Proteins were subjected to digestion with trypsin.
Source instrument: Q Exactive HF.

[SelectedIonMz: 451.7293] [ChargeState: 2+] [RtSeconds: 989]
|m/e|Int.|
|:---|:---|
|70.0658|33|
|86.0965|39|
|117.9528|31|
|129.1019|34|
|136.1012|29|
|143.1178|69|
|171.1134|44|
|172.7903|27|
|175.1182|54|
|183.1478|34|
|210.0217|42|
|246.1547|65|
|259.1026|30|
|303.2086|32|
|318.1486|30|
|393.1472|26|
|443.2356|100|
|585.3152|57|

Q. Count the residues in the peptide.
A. The peptide is 9 residues long.

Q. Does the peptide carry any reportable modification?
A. Yes. The peptide carries the following: oxidation on M3.

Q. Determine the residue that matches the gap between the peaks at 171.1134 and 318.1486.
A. Peak-to-peak difference 147.0352; matches methionine (M) with oxidation, residue mass 147.0354.

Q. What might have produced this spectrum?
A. GLM(ox)AAPNGR
Estimated probability: 99%
Lower-ranked matches: none

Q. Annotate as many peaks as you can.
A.
- y4, 443.24
- a2, 143.12
- y6, 585.32
- y1, 175.12
- b2, 171.11
- imm. L/I, 86.10
- imm. P, 70.07
- b3, 318.15

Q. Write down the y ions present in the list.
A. y1, y4 and y6.